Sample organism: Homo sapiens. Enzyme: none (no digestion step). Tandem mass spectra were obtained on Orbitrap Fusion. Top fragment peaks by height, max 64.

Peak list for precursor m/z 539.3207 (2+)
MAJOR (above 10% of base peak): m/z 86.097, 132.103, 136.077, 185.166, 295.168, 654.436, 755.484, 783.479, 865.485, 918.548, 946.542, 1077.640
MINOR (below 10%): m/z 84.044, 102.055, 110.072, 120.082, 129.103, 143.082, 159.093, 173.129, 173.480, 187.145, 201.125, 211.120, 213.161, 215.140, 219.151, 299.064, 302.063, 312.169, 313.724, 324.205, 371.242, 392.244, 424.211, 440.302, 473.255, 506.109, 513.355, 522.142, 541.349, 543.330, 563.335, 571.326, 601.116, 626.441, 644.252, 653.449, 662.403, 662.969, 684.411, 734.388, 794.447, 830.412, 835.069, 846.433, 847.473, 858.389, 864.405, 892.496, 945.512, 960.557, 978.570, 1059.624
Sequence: VLARTIEYL
Reliability: near certain
Other possibilities: none close
Modifications: none
Monoisotopic mass: 1076.6230 Da
Explained intensity: 87%
Bond coverage: 8 of 8
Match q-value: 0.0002
Protein: Endophilin-A2 (SH3GL1, Q99961)
Fragment matches: 132.10 [y1]; 295.17 [y2]; 424.21 [y3]; 794.45 [y6]; 865.49 [y7]; 978.57 [y8]; 213.16 [b2]; 440.30 [b4]; 541.35 [b5]; 654.44 [b6]; 783.48 [b7]; 392.24 [b7++]; 946.54 [b8]; 847.47 [y7-H2O]; 960.56 [y8-H2O]; 185.17 [a2]; 513.36 [a5]; 626.44 [a6]; 755.48 [a7]; 918.55 [a8]; 1077.64 [parent]; 187.15 [TI-CO internal]; 215.14 [TI internal]; 371.24 [RTI internal]; 84.04 [imm(E-H2O)]; 86.10 [imm(L/I)]; 102.06 [imm(E)]; 136.08 [imm(Y)]